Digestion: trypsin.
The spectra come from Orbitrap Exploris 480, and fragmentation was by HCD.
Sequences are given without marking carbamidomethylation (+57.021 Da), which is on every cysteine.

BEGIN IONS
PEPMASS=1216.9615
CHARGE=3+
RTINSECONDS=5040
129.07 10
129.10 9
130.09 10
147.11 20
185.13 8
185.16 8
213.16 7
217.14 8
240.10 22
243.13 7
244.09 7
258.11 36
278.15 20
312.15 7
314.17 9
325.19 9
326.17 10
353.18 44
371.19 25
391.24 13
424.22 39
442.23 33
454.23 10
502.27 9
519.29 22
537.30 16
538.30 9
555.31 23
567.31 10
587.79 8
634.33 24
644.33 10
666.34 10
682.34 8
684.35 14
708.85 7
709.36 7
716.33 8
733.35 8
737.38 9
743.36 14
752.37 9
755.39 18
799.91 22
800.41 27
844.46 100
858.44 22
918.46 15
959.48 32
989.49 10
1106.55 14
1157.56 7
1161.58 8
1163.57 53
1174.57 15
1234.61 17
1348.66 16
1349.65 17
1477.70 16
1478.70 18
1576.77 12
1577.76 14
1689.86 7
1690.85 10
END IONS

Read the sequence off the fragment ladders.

For precursor m/z 1216.9615 and charge 3+: neutral mass 3647.863 Da.

With water plus a proton (19.018) as the starting point, the y ladder from the C-terminus reads:
y1 147.11: +128.09 = K
y2 278.15: +131.04 = M
y3 391.24: +113.09 = L/I
y4 519.29: +128.05 = Q
y5 634.33: +115.04 = D
y7 844.46: +210.13 = a gap that could be L/I + P
y8 959.48: +115.02 = D
y9 1106.55: +147.07 = F
y10 1163.57: +57.02 = G
y11 1234.61: +71.04 = A
y12 1348.66: +114.05 = N
y13 1477.70: +129.04 = E
y14 1576.77: +99.07 = V
y15 1689.86: +113.09 = L/I
Final y -> MH+: 1959.01 = a gap, left open

From a start of one proton (1.007), the b ions read from the N-terminal end:
b2 258.11: +257.10 = a gap that could be A + W, or C(+57.02) + P, or E + Q
b3 371.19: +113.08 = L/I
b4 442.23: +71.04 = A
b5 555.31: +113.08 = L/I
b6 684.35: +129.04 = E
b7 755.39: +71.04 = A
b8 918.46: +163.07 = Y
b9 989.49: +71.03 = A
b11 1174.57: +185.08 = a gap that could be A + N, or G + Q

Across the two ladders, b 1174.57 to the complement of y 1689.86: 785.45 = a gap, left open

From these steps alone: {257.10}LALEAYA{185.08}{785.45}LVENAGFD{210.13}DQLMK. Any L could be I.

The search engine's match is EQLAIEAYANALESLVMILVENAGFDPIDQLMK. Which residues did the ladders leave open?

257.10 Da is EQ, whose residues add up to 257.101.
185.08 Da is NA, whose residues add up to 185.080.
785.45 Da is LESLVMI, whose residues add up to 785.436.
210.13 Da is PI, whose residues add up to 210.137.
Whole peptide: calculated 3647.847 Da, measured 3647.863.

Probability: 99%
Ion assignments: 129.07 int(AG) | 129.10 y1-H2O | 130.09 y1-NH3 | 147.11 y1 | 185.13 int(LA) | 185.16 int(LV-CO) | 213.16 int(LV) | 240.10 b2-H2O | 243.13 int(IE) | 244.09 int(EN) | 258.11 b2 | 278.15 y2 | 314.17 int(AIE) | 326.17 int(DPI) | 353.18 b3-H2O | 371.19 b3 | 391.24 y3 | 424.22 b4-H2O | 442.23 b4 | 454.23 int(PIDQ) | 502.27 y4-NH3 | 519.29 y4 | 537.30 b5-H2O | 555.31 b5 | 567.31 int(PIDQL) | 634.33 y5 | 666.34 b6-H2O | 684.35 b6 | 737.38 b7-H2O | 755.39 b7 | 844.46 y7 | 918.46 b8 | 959.48 y8 | 989.49 b9 | 1106.55 y9 | 1163.57 y10 | 1174.57 b11 | 1234.61 y11 | 1348.66 y12 | 1349.65 y12 iso1 | 1477.70 y13 | 1478.70 y13 iso1 | 1576.77 y14 | 1577.76 y14 iso1 | 1689.86 y15